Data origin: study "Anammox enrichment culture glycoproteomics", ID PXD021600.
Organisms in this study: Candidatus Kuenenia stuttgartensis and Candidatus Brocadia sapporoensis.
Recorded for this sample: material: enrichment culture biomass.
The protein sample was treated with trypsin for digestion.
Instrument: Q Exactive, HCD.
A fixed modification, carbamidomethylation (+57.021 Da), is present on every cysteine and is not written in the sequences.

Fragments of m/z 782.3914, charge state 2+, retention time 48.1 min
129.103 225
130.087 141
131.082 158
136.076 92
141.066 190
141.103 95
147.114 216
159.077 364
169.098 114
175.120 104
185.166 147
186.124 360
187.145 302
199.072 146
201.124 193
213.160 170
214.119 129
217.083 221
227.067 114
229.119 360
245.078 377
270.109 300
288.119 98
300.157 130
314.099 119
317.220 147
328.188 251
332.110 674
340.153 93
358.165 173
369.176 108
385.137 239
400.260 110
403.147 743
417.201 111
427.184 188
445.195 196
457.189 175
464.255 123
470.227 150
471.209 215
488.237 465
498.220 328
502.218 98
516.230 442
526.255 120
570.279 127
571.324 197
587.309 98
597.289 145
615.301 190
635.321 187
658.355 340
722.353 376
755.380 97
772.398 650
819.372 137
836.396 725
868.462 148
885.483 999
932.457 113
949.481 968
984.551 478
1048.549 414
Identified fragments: 129.103 = y1-18; 130.087 = y1-17; 131.082 = a2; 141.066 = b2-18; 147.114 = y1; 159.077 = b2; 185.166 = internal-LV-28; 199.072 = internal-SE-18; 201.124 = internal-DL-28; 213.160 = internal-LV; 217.083 = internal-SE; 227.067 = internal-ED-18; 229.119 = internal-DL; 245.078 = internal-ED; 270.109 = b3-18; 288.119 = b3; 314.099 = internal-SED-18; 317.220 = y3; 328.188 = internal-DLV; 332.110 = internal-SED; 340.153 = internal-EDL-18; 358.165 = internal-EDL; 385.137 = b4-18; 400.260 = y4-64; 403.147 = b4; 445.195 = internal-SEDL; 464.255 = y4; 488.237 = a5; 498.220 = b5-18; 516.230 = b5; 571.324 = y6-64; 587.309 = a6; 597.289 = b6-18; 615.301 = b6; 635.321 = y6; 658.355 = y7-64; 722.353 = y7; 772.398 = y8-64; 819.372 = y8-17; 836.396 = y8; 885.483 = y9-64; 932.457 = y9-17; 949.481 = y9; 984.551 = y10-64; 1048.549 = y10
Sequence: ASEDLVINSGNM[Oxidation]GIK
Assignment confidence: almost certain, 99%
Mods: oxidation on M12
Calculated mass: 1562.7610 Da
Cleavages seen: 11 of 14
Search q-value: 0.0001
Order not shown by the fragments: A1-S2, G10-N11, G13-I14